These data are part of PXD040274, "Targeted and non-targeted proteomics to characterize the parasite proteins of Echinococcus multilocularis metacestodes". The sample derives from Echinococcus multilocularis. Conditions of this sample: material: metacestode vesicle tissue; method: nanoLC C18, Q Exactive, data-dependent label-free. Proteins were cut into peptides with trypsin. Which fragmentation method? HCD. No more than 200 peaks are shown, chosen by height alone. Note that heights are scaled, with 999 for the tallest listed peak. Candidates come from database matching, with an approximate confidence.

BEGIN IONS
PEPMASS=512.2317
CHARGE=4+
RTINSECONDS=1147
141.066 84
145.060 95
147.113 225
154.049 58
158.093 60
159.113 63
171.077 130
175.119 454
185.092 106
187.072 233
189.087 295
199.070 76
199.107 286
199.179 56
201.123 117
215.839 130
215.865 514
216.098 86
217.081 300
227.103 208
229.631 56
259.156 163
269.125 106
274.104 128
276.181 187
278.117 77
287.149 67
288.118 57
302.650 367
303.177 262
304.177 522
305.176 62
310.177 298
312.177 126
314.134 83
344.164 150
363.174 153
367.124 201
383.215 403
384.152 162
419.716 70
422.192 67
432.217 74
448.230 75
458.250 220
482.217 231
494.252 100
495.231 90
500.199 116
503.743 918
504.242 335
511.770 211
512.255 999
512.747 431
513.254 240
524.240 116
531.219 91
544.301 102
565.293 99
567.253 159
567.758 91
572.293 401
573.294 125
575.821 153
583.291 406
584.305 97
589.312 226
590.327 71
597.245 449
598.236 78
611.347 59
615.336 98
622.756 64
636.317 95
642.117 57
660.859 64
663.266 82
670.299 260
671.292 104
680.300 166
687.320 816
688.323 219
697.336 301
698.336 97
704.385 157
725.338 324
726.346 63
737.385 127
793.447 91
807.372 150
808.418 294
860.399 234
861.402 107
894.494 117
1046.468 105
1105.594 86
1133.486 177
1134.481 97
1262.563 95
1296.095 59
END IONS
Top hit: RFPGNDPESGEYNAEAHR - 99%
Mods: none
Intensity explained: 38%
Bonds covered: 13 of 17
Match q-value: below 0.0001
Protein: Large ribosomal subunit protein uL18 (EmuJ_000217700, A0A087W1E5)
Location: 178-195
Protein's organism: Echinococcus multilocularis
Observed mass: 2044.898 Da
Peak labels: 158.093 y1-NH3 | 175.119 y1 | 229.631 b4++ | 269.125 int. PGN | 274.104 int. ESG | 276.181 a2 | 287.149 b2-NH3 | 304.177 b2 | 312.177 y2 | 314.134 int. PES | 344.164 b6++ | 383.215 y3 | 384.152 int. PGND | 422.192 y7-NH3++ | 458.250 b4 | 494.252 y4-H2O | 495.231 y8++ | 500.199 int. PESGE | 544.301 a5 | 567.253 y10++ | 567.758 y10++ 13C | 572.293 b5 | 573.294 b5 13C | 583.291 y5 | 663.266 int. PESGEY | 670.299 b6-NH3 | 671.292 y12-H2O++ | 680.300 y12++ | 687.320 b6 | 688.323 b6 13C | 697.336 y6 | 698.336 y6 13C | 860.399 y7 | 861.402 y7 13C | 1046.468 y9 | 1133.486 y10 | 1134.481 y10 13C